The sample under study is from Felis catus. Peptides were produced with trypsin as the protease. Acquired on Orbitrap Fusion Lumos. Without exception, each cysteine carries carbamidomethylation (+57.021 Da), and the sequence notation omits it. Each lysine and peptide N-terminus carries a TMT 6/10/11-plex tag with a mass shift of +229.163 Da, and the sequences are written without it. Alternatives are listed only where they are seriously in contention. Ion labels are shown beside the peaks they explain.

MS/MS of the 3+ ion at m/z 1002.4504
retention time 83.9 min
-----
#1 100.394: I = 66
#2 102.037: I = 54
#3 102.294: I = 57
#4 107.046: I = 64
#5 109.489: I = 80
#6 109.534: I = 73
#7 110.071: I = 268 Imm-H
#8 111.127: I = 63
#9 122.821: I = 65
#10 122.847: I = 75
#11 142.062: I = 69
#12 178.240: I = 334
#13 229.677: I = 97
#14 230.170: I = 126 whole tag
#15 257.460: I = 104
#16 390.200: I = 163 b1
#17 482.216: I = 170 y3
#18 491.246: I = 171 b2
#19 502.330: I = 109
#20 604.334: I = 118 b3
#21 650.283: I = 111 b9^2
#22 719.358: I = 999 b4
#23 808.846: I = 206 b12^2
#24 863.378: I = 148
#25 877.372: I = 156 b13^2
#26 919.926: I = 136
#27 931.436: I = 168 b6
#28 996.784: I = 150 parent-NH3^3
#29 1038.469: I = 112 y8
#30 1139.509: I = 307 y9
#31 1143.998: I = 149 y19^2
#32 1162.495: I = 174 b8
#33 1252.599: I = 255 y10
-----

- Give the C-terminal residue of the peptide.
  R, that is, arginine.

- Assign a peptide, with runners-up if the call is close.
  CTLDPDACHTTDHLTEQAVEFCR
Match confidence: 99%

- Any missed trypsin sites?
  No.